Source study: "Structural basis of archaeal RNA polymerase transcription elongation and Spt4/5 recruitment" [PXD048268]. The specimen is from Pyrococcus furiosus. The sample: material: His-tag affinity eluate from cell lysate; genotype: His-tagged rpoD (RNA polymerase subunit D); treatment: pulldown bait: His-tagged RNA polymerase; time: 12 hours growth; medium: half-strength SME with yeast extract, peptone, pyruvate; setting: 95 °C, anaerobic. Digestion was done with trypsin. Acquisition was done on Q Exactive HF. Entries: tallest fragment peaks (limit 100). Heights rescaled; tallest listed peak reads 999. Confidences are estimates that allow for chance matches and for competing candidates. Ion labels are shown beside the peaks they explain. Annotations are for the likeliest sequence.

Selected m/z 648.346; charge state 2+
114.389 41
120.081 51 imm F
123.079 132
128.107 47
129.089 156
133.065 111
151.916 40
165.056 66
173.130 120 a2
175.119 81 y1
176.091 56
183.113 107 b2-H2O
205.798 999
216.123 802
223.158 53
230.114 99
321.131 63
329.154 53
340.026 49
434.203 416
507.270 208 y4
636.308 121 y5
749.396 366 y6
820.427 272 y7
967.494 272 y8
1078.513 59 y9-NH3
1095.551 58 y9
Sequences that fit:
* VTQFALEFANR | 0.90
Mods: none; Calculated monoisotopic mass: 1294.6670 Da; Intensity explained: 35%; Bond coverage: 7 of 10; From protein: Methionine synthase (metE, Q8TH63); Position in protein: 228-238; Residues the ladder does not order: V1-T2, F8-N10